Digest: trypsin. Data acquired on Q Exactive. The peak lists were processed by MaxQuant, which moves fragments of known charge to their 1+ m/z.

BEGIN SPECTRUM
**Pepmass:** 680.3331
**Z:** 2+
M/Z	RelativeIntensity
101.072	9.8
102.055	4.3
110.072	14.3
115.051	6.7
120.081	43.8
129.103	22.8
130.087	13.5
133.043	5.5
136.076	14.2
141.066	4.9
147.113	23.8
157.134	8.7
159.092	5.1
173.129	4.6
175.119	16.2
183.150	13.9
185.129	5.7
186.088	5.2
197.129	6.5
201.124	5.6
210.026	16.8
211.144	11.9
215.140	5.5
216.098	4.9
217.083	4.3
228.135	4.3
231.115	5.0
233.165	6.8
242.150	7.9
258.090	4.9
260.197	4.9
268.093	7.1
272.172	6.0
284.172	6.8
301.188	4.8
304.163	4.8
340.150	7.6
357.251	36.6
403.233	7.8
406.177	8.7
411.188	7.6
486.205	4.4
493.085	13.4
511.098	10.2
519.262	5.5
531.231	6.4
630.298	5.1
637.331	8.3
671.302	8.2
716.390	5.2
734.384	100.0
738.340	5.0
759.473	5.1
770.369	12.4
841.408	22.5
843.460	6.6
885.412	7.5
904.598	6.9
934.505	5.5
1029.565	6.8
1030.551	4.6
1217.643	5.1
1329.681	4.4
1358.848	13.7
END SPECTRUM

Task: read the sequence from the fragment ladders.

For the precursor at m/z 680.3331 in charge state 2+, the neutral mass is 1358.652 Da.

From a start of water plus a proton (19.018), the y ions read from the C-terminal end:
y1 147.113: +128.095 = K
y2 284.172: +137.059 = H
y? 671.302: +387.130 = a gap (residues unknown)
y? 770.369: +99.067 = V
y? 841.408: +71.039 = A
Step from the last y ion to MH+: 518.25 = a gap (residues unknown)

The b-ion series, read from the N-terminus, with a start of 1.007 (one proton):
b? 406.177: +405.170 = a gap (residues unknown)
b? 519.262: +113.085 = L/I

Partial sequence: {405.170}LAV{387.130}HK. Mass does not tell L from I, so L stands for either.

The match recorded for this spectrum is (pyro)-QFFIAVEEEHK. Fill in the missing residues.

405.170 = (pyro)-QFF (calculated 405.169)
387.130 = EEE (calculated 387.128)
The whole peptide comes to 1358.651 Da, against 1358.652 measured.

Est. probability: 0.99
Ions assigned:
  101.072 Q immonium
  102.055 E immonium
  110.072 H immonium
  120.081 F immonium
  129.103 y1-H2O
  130.087 y1-NH3
  147.113 y1
  231.115 a2
  284.172 y2
  406.177 b3
  519.262 b4
  671.302 y5
  770.369 y6
  841.408 y7